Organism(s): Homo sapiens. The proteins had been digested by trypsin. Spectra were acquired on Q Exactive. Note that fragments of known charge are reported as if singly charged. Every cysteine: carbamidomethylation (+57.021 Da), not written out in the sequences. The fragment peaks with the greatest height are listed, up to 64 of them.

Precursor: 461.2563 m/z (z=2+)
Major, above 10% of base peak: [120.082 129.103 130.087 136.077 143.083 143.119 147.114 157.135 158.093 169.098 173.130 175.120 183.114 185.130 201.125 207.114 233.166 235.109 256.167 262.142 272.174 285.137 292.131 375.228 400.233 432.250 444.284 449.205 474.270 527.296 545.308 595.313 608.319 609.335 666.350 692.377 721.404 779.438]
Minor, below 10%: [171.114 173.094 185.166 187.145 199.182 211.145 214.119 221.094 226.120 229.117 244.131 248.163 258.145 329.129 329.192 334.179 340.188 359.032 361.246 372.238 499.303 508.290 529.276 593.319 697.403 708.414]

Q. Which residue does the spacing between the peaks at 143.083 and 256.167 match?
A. Subtraction gives 113.084, which matches the residue mass of leucine or isoleucine (L/I) (113.084).

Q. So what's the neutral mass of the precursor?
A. With 1.00728 as the proton mass, (m/z − 1.00728) × 2 = 920.498 Da.

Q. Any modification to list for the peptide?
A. None to report.

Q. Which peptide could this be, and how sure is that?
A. AAIAYGLDK (0.90); alternatively AALAYGLDK (0.05)
The I/L forms fit the peaks equally well.

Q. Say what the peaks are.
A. 129.103 y1-H2O, 130.087 y1-NH3, 136.077 immonium Y, 143.083 b2, 147.114 y1, 244.131 y2-H2O, 256.167 b3, 262.142 y2, 292.131 AYG internal, 334.179 YGL internal, 375.228 y3, 432.250 y4, 449.205 YGLD internal, 529.276 b6-H2O, 595.313 y5, 666.350 y6, 779.438 y7

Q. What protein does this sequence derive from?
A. Heat shock-related 70 kDa protein 2 (HSPA2, P54652), residues 180 to 188; the same sequence is also encoded elsewhere (other genes: 4).